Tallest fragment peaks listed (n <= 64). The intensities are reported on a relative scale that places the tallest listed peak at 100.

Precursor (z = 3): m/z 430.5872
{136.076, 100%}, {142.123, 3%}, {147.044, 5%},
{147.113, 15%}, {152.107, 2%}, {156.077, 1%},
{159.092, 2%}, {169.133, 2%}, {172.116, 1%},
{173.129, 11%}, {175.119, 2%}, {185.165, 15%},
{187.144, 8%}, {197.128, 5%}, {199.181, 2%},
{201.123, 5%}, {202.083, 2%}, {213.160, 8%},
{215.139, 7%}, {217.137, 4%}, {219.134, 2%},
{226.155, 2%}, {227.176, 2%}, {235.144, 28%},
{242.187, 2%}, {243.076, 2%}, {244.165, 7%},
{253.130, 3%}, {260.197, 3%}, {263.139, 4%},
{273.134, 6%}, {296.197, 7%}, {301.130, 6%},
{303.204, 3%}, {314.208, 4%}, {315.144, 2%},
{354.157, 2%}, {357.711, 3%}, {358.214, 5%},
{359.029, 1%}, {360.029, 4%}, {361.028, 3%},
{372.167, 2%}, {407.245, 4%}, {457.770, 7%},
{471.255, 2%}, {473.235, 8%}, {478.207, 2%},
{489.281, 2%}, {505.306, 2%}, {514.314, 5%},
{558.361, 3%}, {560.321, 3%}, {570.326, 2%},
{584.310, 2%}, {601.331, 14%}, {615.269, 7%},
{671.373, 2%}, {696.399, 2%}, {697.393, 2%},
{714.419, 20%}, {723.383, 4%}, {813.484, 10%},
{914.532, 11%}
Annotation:
- y1, 147.113
- y2, 244.165
- y4, 473.235
- y5, 601.331
- y6, 714.419
- y6^2, 357.711
- y7, 813.484
- y7^2, 407.245
- y8, 914.532
- y8^2, 457.770
- y9^2, 514.314
- b2, 263.139
- y2-H2O, 226.155
- y5-NH3, 584.310
- y6-H2O, 696.399
- y6-NH3, 697.393
- y9-H2O^2, 505.306
- a2, 235.144
- int TV-CO, 173.129
- int VL-CO, 185.165
- int LT-CO, 187.144
- int LT-H2O, 197.128
- int TV, 201.123
- int VL, 213.160
- int LT, 215.139
- int LK, 242.187
- int VLT-H2O, 296.197
- int VLT, 314.208
- int LKDN, 471.255
- imm(Y), 136.076
Call: YVLTVLKDNPK
Match confidence: 0.99
PTMs: none
Molecular formula: C60H100N14O17
Precursor mass error: +0.5 ppm
Explained intensity: 76%
Bonds covered: 8 of 10
From protein: Short-chain dehydrogenase/reductase (BmSDR1, D4Q9I1)
Species: Bombyx mori

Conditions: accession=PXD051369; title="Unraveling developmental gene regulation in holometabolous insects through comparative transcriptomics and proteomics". Organism(s): Bombyx mori. Sample details: material: whole animal; time: egg, freshly laid (white); stage: egg. Protein digestion was performed with trypsin. Acquisition details: instrument Orbitrap Exploris 480, fragmentation HCD.